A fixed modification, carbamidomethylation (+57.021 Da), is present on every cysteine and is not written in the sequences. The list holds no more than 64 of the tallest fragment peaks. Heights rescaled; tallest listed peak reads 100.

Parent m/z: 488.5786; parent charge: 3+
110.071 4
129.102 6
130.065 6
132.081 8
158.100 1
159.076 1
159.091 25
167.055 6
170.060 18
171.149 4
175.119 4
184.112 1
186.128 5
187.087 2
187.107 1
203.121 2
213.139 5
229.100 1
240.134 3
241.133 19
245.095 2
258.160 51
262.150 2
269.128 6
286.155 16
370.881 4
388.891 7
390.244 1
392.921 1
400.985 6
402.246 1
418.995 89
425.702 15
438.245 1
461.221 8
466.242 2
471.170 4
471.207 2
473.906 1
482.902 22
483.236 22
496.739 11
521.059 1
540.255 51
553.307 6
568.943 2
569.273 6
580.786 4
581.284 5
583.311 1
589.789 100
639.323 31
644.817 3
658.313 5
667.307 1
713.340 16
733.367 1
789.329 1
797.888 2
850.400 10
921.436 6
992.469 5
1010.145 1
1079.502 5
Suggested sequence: WVVSAAHCYKSR (99%)
Error: +0.0 ppm
Matched intensity: 64%
Bond coverage: 11 of 11
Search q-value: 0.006
Species: Sus scrofa
Neutral mass: 1462.714 Da
Peptide ends: one end was not made by the enzyme
Ion assignments:
110.071 4 H immonium
129.102 6 ?
130.065 6 ?
132.081 8 ?
158.100 1 ?
159.076 1 int SA
159.091 25 W immonium
167.055 6 ?
170.060 18 ?
171.149 4 ?
175.119 4 y1
184.112 1 ?
186.128 5 ?
187.087 2 ?
187.107 1 int VS
203.121 2 ?
213.139 5 ?
229.100 1 ?
240.134 3 ?
241.133 19 ?
245.095 2 ?
258.160 51 a2
262.150 2 y2
269.128 6 ?
286.155 16 b2
370.881 4 ?
388.891 7 ?
390.244 1 y3
392.921 1 ?
400.985 6 ?
402.246 1 ?
418.995 89 ?
425.702 15 y6(2+)
438.245 1 ?
461.221 8 y7(2+)
466.242 2 ?
471.170 4 ?
471.207 2 ?
473.906 1 ?
482.902 22 precursor-NH3(3+)
483.236 22 precursor-NH3(3+) iso1
496.739 11 y8(2+)
521.059 1 ?
540.255 51 y9(2+)
553.307 6 y4
568.943 2 ?
569.273 6 ?
580.786 4 y10-H2O(2+)
581.284 5 y10-H2O(2+) iso1
583.311 1 ?
589.789 100 y10(2+)
639.323 31 y11(2+)
644.817 3 ?
658.313 5 ?
667.307 1 ?
713.340 16 y5
733.367 1 ?
789.329 1 ?
797.888 2 ?
850.400 10 y6
921.436 6 y7
992.469 5 y8
1010.145 1 ?
1079.502 5 y9

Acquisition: The proteins were cleaved with trypsin. How were the spectra acquired? On Orbitrap Fusion Lumos, using HCD.